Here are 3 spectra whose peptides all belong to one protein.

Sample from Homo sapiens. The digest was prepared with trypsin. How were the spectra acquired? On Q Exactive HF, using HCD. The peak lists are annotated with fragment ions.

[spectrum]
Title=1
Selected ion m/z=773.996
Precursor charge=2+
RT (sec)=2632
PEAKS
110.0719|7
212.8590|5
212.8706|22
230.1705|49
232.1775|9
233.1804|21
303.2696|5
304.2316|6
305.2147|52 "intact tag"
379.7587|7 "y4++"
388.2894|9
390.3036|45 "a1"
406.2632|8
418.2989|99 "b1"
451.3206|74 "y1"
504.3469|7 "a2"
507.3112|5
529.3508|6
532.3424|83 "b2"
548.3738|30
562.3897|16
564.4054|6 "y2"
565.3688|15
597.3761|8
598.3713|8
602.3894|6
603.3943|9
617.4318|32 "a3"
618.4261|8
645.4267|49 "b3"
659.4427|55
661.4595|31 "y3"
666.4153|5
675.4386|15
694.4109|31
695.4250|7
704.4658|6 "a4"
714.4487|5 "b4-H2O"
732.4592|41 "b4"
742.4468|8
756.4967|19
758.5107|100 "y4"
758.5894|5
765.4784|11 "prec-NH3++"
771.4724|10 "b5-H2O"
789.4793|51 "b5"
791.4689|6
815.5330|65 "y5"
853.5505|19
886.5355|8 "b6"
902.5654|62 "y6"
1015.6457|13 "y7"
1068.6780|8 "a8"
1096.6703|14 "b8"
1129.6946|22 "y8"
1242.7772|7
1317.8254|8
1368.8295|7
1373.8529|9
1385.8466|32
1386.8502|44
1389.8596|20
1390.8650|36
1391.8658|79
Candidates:
1. [+304.2071]-LNISGPPLK[+304.2071] [near certain]

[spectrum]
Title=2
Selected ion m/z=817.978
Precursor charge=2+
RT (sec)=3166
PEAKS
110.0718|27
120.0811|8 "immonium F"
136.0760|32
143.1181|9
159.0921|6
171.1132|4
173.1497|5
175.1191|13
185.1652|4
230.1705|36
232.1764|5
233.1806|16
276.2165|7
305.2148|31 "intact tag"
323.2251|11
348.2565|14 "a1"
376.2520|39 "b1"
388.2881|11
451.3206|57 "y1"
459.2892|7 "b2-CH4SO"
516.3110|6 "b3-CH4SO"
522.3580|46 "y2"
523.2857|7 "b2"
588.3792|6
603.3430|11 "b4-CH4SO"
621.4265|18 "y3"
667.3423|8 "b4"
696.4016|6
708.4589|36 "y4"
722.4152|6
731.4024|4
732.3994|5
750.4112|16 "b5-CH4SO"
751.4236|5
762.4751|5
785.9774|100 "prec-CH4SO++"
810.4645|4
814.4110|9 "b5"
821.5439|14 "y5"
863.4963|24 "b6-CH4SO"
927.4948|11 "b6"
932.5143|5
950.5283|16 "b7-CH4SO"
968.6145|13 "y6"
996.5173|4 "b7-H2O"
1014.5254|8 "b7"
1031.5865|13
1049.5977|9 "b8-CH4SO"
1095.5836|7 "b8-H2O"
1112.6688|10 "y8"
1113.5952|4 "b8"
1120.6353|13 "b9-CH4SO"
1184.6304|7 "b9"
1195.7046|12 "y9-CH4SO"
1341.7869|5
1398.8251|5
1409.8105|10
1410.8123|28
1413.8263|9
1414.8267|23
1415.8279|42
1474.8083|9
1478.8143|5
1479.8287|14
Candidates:
1. [+304.2071]-AM[+15.9949]GSFLSVAK[+304.2071] [near certain]

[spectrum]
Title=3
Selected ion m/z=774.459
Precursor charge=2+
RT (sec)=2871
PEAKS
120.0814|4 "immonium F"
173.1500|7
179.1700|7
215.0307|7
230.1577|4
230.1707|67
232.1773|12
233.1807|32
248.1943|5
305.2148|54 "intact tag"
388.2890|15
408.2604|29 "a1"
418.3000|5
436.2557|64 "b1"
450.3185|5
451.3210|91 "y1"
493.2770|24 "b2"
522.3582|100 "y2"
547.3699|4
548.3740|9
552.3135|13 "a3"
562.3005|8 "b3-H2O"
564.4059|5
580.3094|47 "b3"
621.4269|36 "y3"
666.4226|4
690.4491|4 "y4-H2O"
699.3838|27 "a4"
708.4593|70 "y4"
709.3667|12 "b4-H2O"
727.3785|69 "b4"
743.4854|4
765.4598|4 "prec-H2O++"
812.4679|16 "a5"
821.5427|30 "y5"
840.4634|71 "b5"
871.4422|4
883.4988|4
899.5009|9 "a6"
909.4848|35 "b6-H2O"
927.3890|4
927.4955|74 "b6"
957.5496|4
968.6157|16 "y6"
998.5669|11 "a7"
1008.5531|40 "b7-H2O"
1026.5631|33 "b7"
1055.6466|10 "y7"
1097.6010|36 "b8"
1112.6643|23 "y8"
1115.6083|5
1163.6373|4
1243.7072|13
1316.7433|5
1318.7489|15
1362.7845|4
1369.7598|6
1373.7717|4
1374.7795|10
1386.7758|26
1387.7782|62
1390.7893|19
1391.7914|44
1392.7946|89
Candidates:
1. [+304.2071]-MGSFLSVAK[+304.2071] [near certain]

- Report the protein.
  Cytosol aminopeptidase (LAP3, P28838).

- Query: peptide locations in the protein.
  LNISGPPLK (71-79), AMGSFLSVAK (244-253), MGSFLSVAK (245-253).

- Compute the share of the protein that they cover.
  19 of 519 residues covered (4%).